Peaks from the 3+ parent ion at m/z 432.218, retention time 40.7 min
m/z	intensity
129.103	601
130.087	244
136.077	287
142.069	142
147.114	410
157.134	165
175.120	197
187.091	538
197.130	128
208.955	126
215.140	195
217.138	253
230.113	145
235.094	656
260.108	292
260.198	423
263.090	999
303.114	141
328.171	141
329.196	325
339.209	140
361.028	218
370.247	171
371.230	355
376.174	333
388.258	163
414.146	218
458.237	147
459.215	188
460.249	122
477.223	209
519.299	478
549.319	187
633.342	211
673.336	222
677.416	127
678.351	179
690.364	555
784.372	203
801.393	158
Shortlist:
1. MMITQGNMQLK	firm
Modified residues: none
Monoisotopic mass: 1293.6243 Da
Intensity explained: 66%
Bond coverage: 9 of 10
From protein: LYR motif-containing protein 2 (LYRM2, Q9NU23)
Position in protein: 67-77
Protein's organism: Homo sapiens
Observed mass: 1293.632 Da
Order not fixed by the main ion series: none
Ions assigned:
129.103	601	y1-H2O
130.087	244	y1-NH3
136.077	287	n/a
142.069	142	n/a
147.114	410	y1
157.134	165	n/a
175.120	197	n/a
187.091	538	n/a
197.130	128	int. IT-H2O
208.955	126	n/a
215.140	195	int. IT
217.138	253	n/a
230.113	145	int. TQ
235.094	656	a2
260.108	292	int. MQ
260.198	423	y2
263.090	999	b2
303.114	141	int. GNM
328.171	141	n/a
329.196	325	n/a
339.209	140	n/a
361.028	218	n/a
370.247	171	y3-H2O
371.230	355	y3-NH3
376.174	333	b3
388.258	163	y3
414.146	218	n/a
458.237	147	n/a
459.215	188	b4-H2O
460.249	122	n/a
477.223	209	b4
519.299	478	y4
549.319	187	n/a
633.342	211	y5
673.336	222	y6-NH3
677.416	127	n/a
678.351	179	n/a
690.364	555	y6
784.372	203	n/a
801.393	158	y7-NH3

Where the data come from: The sample material stems from Homo sapiens. The proteins had been digested by trypsin. Fragmentation used: HCD.